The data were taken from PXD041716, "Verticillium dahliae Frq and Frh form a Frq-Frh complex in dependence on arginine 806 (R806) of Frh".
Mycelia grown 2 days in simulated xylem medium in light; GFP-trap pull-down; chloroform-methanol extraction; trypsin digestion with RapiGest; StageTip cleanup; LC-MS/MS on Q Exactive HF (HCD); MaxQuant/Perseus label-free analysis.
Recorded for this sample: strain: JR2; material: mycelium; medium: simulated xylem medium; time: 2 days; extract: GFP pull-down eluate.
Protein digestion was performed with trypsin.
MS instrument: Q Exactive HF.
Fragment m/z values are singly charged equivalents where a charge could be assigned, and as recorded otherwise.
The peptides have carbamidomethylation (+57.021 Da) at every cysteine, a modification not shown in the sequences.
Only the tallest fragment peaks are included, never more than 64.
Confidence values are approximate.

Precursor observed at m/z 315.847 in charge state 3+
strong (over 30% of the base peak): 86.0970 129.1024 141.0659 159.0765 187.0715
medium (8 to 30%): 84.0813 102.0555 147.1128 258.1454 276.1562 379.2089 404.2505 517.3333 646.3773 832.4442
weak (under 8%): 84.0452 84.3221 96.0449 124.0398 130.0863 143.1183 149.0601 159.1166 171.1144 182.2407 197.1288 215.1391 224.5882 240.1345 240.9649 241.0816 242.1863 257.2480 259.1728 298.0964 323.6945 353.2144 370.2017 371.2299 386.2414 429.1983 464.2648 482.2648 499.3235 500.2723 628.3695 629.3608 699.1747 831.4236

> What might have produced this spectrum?
LGEEIKEK (confident, 99%)

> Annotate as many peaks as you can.
y1 (147.11) | y2 (276.16) | y3 (404.25) | y4 (517.33) | y4²⁺ (259.17) | y5 (646.38) | y5²⁺ (323.69) | y7 (832.44) | b2 (171.11) | b4 (429.20) | y1-H2O (129.10) | y1-NH3 (130.09) | y2-H2O (258.15) | y3-H2O (386.24) | y4-H2O (499.32) | y5-H2O (628.37) | y6-H2O²⁺ (379.21) | a2 (143.12) | int. GE-CO (159.08) | int. GE (187.07) | int. IK (242.19) | int. EIK (371.23) | int. EEIK (500.27) | Imm-E-H2O (84.05) | Imm-K-NH3 (84.08) | Imm-L/I (86.10) | Imm-E (102.06)

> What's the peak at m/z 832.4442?
m/z 832.4442 is y7: the last 7 residues (GEEIKEK), charge 1+.

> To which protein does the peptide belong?
ATP-dependent RNA helicase DOB1 (BJF96_g3877, A0AA44WN79), residues 891 to 898 (not unique: other genes encoding it, 1).

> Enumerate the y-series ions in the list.
y1, y2, y3, y4, y5 and y7.

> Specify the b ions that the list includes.
b2 and b4.